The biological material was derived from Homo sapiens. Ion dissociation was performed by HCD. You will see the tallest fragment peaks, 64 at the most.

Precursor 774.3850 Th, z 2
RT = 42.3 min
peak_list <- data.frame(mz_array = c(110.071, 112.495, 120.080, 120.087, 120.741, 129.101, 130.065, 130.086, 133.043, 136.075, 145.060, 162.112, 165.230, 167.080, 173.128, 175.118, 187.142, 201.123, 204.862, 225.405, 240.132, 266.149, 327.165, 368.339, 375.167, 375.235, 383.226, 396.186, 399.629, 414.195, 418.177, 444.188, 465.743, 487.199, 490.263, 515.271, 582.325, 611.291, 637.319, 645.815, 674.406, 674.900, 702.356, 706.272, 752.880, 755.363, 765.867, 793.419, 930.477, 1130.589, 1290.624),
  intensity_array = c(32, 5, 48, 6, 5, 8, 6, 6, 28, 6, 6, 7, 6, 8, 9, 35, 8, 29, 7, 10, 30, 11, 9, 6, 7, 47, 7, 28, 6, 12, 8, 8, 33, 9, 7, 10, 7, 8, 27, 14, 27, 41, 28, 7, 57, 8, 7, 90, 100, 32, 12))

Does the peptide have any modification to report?
Yes. Modification list: carbamylation on the N-terminus and carbamidomethylation on C3.

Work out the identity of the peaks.
y1: 175.12
y3: 375.24
y4: 490.26
y7: 793.42
y8: 930.48
y8++: 465.74
y10: 1130.59
y11: 1290.62
y11++: 645.82
y12++: 702.36
b1: 145.06
b3: 418.18
b2-H2O: 240.13
b4-H2O: 487.20
p-NH3++: 765.87
internal-SL-CO: 173.13
internal-SL: 201.12
immonium H: 110.07
immonium F: 120.08
immonium C(cam): 133.04

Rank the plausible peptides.
[Carbamyl]-TLC[Carbamidomethyl]SLHGVFDLSR (confidence 0.99)

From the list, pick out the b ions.
b1 and b3.

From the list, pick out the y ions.
y1, y3, y4, y7, y8, y10, y11 and y12.

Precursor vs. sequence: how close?
The calculated m/z is 774.3854, so the error is -0.5 ppm.